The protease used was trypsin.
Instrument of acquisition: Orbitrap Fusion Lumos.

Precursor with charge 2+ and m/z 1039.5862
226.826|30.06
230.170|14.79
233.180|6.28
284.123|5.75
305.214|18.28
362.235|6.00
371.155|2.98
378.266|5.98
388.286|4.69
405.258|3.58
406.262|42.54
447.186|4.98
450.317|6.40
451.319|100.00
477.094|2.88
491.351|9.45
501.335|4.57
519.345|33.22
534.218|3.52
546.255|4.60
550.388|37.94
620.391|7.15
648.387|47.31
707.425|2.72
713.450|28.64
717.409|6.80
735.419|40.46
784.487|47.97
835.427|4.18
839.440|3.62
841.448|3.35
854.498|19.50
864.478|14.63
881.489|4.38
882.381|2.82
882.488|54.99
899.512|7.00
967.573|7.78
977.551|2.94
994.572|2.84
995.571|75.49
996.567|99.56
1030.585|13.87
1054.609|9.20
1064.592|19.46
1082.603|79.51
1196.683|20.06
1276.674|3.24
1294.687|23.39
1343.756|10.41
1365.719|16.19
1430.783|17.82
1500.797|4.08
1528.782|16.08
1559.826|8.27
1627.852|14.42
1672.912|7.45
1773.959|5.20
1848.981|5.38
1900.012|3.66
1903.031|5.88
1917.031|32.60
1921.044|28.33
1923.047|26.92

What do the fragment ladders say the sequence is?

Precursor m/z 1039.5862 at 2+ works out to 2077.158 Da neutral mass.

From the C-terminus, the y series, with water plus one proton (19.018) as its origin:
y1 451.319: +432.301 = K(+304.21)
y2 550.388: +99.069 = V
y3 713.450: +163.062 = Y
y4 784.487: +71.037 = A
y5 899.512: +115.025 = D
y6 996.567: +97.055 = P
y8 1196.683: +200.116 = a mass that would fit L/I + S, or T + V
y9 1343.756: +147.073 = F
y10 1430.783: +87.027 = S
y11 1559.826: +129.043 = E
y12 1672.912: +113.086 = L/I
From the last y ion up to MH+: 405.25 = T with the terminal +304.21

b series, read from the N-terminus, beginning at a proton (1.007):
b1 406.262: +405.255 = T with the terminal +304.21
b2 519.345: +113.083 = L/I
b3 648.387: +129.042 = E
b4 735.419: +87.032 = S
b5 882.488: +147.069 = F
b6 995.571: +113.083 = L/I
b7 1082.603: +87.032 = S
b9 1294.687: +212.084 = a mass that would fit D + P
b10 1365.719: +71.032 = A
b11 1528.782: +163.063 = Y
b12 1627.852: +99.070 = V
From the final b ion to the whole peptide (MH+ minus water): 432.30 = K(+304.21)

Matched peptide: [TMTpro]-TIESFLSPDAYVK[TMTpro]. Calculated mass: 2077.159 Da. Telling L from I takes more than these masses.

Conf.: almost certain
What each peak is: 451.32 y1 | 996.57 y6 | 1082.60 b7 | 995.57 b6 | 882.49 b5 | 784.49 y4 | 648.39 b3 | 406.26 b1 | 735.42 b4 | 550.39 y2 | 519.35 b2 | 713.45 y3 | 1294.69 b9 | 1196.68 y8 | 854.50 a5 | 1064.59 b7-H2O | 305.21 tag ion | 1430.78 y10 | 1365.72 b10 | 1528.78 b11 | 864.48 b5-H2O | 1627.85 b12 | 1030.59 p-H2O^2 | 1343.76 y9 | 491.35 a2 | 1054.61 a7 | 1559.83 y11 | 967.57 a6 | 1672.91 y12 | 620.39 a3 | 899.51 y5 | 717.41 b4-H2O | 378.27 a1 | 284.12 int. PDA | 447.19 int. PDAY | 546.26 int. PDAYV | 501.34 b2-H2O | 1500.80 a11 | 1276.67 b9-H2O | 371.16 int. SPDA | 707.43 a4